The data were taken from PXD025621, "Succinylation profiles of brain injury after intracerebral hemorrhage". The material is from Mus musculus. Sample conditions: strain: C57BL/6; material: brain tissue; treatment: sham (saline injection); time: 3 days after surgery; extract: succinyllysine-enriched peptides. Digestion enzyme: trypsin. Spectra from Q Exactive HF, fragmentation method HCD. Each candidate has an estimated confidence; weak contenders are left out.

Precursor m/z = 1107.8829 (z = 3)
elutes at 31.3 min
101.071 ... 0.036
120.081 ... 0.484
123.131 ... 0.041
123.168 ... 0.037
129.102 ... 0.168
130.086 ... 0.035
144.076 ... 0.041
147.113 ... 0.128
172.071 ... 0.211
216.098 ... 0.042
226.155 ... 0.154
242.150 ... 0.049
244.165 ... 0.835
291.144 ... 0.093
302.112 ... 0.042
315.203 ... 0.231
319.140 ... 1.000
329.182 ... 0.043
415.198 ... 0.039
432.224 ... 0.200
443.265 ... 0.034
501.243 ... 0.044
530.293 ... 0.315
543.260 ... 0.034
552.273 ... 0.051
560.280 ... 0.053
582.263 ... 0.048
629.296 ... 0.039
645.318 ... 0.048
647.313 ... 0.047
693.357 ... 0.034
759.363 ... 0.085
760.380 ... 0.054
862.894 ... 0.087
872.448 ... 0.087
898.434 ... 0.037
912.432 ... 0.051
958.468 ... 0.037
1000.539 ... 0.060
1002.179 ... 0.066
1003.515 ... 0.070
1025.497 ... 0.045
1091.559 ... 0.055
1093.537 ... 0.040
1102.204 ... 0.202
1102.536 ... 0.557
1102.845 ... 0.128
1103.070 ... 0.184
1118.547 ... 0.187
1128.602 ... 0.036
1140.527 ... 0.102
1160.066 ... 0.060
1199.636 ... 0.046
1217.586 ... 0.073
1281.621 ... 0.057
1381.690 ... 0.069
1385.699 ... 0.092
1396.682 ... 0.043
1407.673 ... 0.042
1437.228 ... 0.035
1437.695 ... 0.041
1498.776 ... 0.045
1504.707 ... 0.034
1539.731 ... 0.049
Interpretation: NGFIQSLKDDPSQSANVLGEAQKLNDSQAPK, carrying a sodium ion in place of a proton (+21.982 Da) at an undetermined site (confidence 0.90)
Source protein: Immunoglobulin G-binding protein A (spa, P38507); Position in protein: 62-92; Neutral mass: 3320.627 Da
Peaks accounted for:
- 101.071: imm. Q
- 120.081: imm. F
- 129.102: y1-H2O
- 130.086: y1-NH3
- 144.076: a2
- 147.113: y1
- 172.071: b2
- 216.098: int. QS
- 226.155: y2-H2O
- 242.150: int. IQ
- 244.165: y2
- 291.144: a3
- 302.112: b3-NH3
- 315.203: y3
- 319.140: b3
- 329.182: int. IQS
- 415.198: b4-NH3
- 432.224: b4
- 443.265: y4
- 530.293: y5
- 543.260: b5-NH3
- 560.280: b5
- 629.296: b6-H2O
- 645.318: y6
- 647.313: b6
- 693.357: y13^2
- 759.363: y7
- 862.894: b16^2
- 872.448: y8
- 912.432: b17^2
- 1000.539: y9
- 1003.515: b9
- 1091.559: y21^2
- 1102.204: precursor-NH3^3
- 1102.536: precursor-NH3^3 13C
- 1128.602: y10
- 1140.527: b10
- 1160.066: y22^2
- 1199.636: y11
- 1217.586: y23^2
- 1281.621: y24^2
- 1381.690: y26^2
- 1385.699: y13
- 1396.682: b26^2
- 1498.776: y14